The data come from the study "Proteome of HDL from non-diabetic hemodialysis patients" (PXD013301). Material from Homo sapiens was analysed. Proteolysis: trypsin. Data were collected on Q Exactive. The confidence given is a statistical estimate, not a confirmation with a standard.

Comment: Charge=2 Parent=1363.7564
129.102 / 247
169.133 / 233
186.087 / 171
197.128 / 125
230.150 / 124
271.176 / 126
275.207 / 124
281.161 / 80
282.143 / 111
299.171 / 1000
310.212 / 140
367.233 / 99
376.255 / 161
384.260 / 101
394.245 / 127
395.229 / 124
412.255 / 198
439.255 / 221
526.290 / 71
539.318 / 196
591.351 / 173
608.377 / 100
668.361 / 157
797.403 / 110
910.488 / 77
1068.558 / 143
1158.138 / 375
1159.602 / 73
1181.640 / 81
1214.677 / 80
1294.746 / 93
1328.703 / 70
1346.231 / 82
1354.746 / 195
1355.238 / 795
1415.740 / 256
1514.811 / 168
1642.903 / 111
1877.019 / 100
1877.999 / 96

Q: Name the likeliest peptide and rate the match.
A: QGLLPVLESFKVSFLSALEEYTKK
Certainty: very high
Other possibilities: n/a

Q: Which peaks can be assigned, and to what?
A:
y2: 275.207
y3: 376.255
y4: 539.318
y5: 668.361
y6: 797.403
y7: 910.488
y9: 1068.558
y10: 1181.640
y11: 1328.703
y12: 1415.740
y13: 1514.811
y14: 1642.903
y16: 1877.019
y20²⁺: 1158.138
y21²⁺: 1214.677
b2: 186.087
b3: 299.171
b4: 412.255
b6: 608.377
y1-H2O: 129.102
b3-H2O: 281.161
b3-NH3: 282.143
b4-H2O: 394.245
b4-NH3: 395.229
b6-NH3: 591.351
b12-NH3: 1294.746
a3: 271.176
a4: 384.260
prec-H2O²⁺: 1354.746
prec-NH3²⁺: 1355.238
int. PV-CO: 169.133
int. PV: 197.128
int. TK: 230.150
int. LPV: 310.212
int. PVLE: 439.255
int. PVLES: 526.290

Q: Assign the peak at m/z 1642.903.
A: Ion y14 is the peak at m/z 1642.903: the last 14 residues (KVSFLSALEEYTKK), charge 1+.

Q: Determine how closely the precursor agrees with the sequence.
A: Compared with the calculated m/z (1363.7544), the error amounts to +1.5 ppm.

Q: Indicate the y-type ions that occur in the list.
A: y2, y3, y4, y5, y6, y7, y9, y10, y11, y12, y13, y14, y16, y20 and y21.

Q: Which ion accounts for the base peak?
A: m/z 299.171 is b3: the first 3 residues (QGL), charge 1+.